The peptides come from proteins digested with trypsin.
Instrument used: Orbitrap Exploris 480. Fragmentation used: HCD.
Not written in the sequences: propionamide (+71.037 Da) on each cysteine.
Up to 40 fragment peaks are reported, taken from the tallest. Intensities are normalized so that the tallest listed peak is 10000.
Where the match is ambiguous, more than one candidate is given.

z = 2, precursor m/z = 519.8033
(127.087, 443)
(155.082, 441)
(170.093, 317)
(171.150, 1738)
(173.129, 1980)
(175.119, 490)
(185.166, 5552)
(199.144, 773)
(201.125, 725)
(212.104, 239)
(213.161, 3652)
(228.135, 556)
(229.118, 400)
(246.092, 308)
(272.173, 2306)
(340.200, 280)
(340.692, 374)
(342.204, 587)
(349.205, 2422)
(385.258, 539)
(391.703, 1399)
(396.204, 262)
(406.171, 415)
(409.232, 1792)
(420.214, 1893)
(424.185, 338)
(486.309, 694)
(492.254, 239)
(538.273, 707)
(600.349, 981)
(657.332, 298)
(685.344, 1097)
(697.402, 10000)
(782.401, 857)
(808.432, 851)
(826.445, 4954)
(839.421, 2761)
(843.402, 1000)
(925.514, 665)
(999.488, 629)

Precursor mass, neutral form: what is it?
That works out to 1037.592 Da: (m/z − 1.00728) × 2.

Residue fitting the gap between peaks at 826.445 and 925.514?
The step is 99.069; valine (V) has residue mass 99.068 and matches it.

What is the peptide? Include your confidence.
LVEPNTIPR
Reliability: secure, 99%
Competing matches: none

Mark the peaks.
y1 (175.119) | a2 (185.166) | internal-PN (212.104) | b2 (213.161) | internal-VE (229.118) | y2 (272.173) | y6-H2O++ (340.200) | y6-NH3++ (340.692) | b3 (342.204) | y6++ (349.205) | y3 (385.258) | y4 (486.309) | y5 (600.349) | y6 (697.402) | y7-H2O (808.432) | y7 (826.445) | y8 (925.514)
Likely co-fragmented peptide: SLGPFEPHR (2+), giving b2 (201.125) | y3 (409.232) | y4 (538.273) | y5 (685.344) | y6 (782.401) | y7 (839.421)